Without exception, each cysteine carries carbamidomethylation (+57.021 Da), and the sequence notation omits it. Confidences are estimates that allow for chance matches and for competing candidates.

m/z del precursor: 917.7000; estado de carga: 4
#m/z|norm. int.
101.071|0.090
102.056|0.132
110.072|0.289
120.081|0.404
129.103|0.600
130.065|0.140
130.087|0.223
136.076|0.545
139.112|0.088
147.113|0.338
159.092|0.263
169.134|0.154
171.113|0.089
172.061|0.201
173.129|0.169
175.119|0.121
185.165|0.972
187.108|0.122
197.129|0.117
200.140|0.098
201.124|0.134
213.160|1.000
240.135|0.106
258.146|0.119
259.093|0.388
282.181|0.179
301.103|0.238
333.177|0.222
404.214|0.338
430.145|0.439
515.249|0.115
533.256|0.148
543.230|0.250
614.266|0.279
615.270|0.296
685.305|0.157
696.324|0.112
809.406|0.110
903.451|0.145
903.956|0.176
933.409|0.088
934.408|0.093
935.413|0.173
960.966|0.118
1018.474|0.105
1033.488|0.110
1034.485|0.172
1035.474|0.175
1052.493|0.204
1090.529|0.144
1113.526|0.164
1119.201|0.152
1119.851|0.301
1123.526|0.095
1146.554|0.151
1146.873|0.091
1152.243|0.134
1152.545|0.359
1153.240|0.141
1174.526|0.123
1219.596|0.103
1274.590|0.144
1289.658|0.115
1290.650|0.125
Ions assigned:
imm(Q) 101.07
imm(E) 102.06
y1-H2O 129.10
y1-NH3 130.09
imm(Y) 136.08
y1 147.11
internal SL-CO 173.13
a2 185.17
internal VS 187.11
internal SL 201.12
b2 213.16
y2-H2O 258.15
y3 333.18
y4 404.21
y5-H2O 515.25
y5 533.26
y6 696.32
y7 809.41
y16²⁺ 903.45
y16²⁺ 13C 903.96
y17²⁺ 960.97
y18²⁺ 1018.47
y9-H2O 1034.49
y9 1052.49
y10 1123.53
y32³⁺ 1152.55
Peptide: VLVSLSAGGRDEGN[Deamidated]YLDDALVRQDAQDLYEAGEK (prob. 0.55); or VLVSLSAGGRDEGNYLDDALVRQDAQDLYEAGEK with an M+1 precursor (prob. 0.35)
Measured neutral mass: 3666.771 Da

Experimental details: Origin (species): Homo sapiens. Sample details: material: peripheral blood mononuclear cells; treatment: untreated control; extract: cytoplasmic proteins; method: LC-MS/MS, Q Exactive. Proteins were subjected to digestion with trypsin. The technique used to fragment the peptides was HCD.